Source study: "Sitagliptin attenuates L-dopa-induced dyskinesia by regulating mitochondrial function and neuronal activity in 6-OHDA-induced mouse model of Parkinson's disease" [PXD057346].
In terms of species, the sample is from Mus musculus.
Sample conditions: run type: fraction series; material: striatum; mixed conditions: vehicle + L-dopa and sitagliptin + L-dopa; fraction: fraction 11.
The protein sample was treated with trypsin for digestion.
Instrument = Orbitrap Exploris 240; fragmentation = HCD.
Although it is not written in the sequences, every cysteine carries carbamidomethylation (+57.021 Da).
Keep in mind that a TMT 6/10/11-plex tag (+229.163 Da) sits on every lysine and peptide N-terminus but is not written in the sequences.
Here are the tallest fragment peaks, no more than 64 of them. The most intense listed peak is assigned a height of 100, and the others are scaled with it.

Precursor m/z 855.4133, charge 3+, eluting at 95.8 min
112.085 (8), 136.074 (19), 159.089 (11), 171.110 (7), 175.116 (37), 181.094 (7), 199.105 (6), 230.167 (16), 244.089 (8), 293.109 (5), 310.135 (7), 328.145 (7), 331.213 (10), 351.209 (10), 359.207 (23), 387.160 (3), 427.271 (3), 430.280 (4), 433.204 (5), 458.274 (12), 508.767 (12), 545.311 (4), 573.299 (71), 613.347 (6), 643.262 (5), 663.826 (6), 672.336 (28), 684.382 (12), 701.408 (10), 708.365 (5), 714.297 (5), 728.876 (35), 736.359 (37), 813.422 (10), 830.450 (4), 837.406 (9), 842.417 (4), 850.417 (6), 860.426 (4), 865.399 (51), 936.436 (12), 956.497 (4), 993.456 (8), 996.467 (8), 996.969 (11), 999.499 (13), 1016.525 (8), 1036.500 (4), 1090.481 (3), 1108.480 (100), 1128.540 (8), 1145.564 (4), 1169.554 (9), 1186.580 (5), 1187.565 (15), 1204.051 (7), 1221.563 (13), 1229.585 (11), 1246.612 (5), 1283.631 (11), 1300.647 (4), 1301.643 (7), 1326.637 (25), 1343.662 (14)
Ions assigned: 112.085 is imm. R-NH3, 136.074 is imm. Y, 159.089 is imm. W, 171.110 is int. PT-CO, 175.116 is y1, 181.094 is int. PT-H2O, 199.105 is int. PT, 230.167 is whole tag, 244.089 is int. AGD, 293.109 is int. YE, 310.135 is int. PTE-H2O, 328.145 is int. PTE, 331.213 is a1, 351.209 is y5++, 359.207 is b1, 387.160 is int. WEA, 427.271 is y3-NH3, 430.280 is a2, 458.274 is b2, 508.767 is y7++, 573.299 is b3, 613.347 is y4-NH3, 643.262 is int. PTEWE, 663.826 is y10-NH3++, 672.336 is y10++, 684.382 is y5-NH3, 701.408 is y5, 708.365 is a4, 714.297 is int. PTEWEA, 728.876 is y11++, 736.359 is b4, 813.422 is y6-NH3, 830.450 is y6, 837.406 is a5, 850.417 is y14++, 865.399 is b5, 936.436 is b6, 993.456 is b7, 996.467 is y16++, 996.969 is y16++ 13C, 999.499 is y7-NH3, 1016.525 is y7, 1108.480 is b8, 1128.540 is y8-NH3, 1145.564 is y8, 1221.563 is b9, 1229.585 is y9-NH3, 1246.612 is y9, 1326.637 is y10-NH3, 1343.662 is y10
Putative peptide: EVDYEAGDIPTEWEAWIRR
Chance of being right: 0.99
Monoisotopic mass: 2563.2546 Da; Backbone bonds with an ion: 15 of 18; Neutral mass: 2563.218 Da; Order taken from the database: A15-R18